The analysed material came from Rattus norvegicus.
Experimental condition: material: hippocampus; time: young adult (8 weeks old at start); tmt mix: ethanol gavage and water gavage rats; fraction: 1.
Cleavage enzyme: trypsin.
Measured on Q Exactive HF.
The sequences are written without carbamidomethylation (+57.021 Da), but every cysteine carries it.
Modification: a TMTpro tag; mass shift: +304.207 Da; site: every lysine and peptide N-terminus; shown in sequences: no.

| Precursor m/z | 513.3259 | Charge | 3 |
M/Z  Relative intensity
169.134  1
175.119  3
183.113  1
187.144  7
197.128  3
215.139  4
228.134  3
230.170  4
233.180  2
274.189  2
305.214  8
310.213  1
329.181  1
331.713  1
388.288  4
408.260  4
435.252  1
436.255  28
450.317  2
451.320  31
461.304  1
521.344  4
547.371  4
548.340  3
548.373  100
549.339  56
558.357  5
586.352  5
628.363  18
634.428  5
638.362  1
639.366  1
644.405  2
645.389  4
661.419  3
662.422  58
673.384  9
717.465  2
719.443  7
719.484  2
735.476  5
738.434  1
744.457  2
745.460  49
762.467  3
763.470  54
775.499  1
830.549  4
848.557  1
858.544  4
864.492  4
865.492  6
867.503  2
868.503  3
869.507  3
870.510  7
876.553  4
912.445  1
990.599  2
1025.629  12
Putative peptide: MLLTINPK (99%)
Theoretical neutral mass: 1536.9559 Da
Matched intensity: 77%
Stretches of unproven order: none
Peak assignments:
187.14: LT-CO internal
197.13: LT-H2O internal
215.14: LT internal
228.13: IN internal
305.21: cleaved tag
329.18: TIN internal
331.71: y3^2
408.26: a1
436.26: b1
451.32: y1
521.34: a2
548.37: y2
549.34: b2
634.43: a3
644.41: y3-H2O
645.39: y3-NH3
662.42: b3
735.48: a4
745.46: b4-H2O
763.47: b4
775.50: y4
848.56: a5
858.54: b5-H2O
876.55: b5
990.60: b6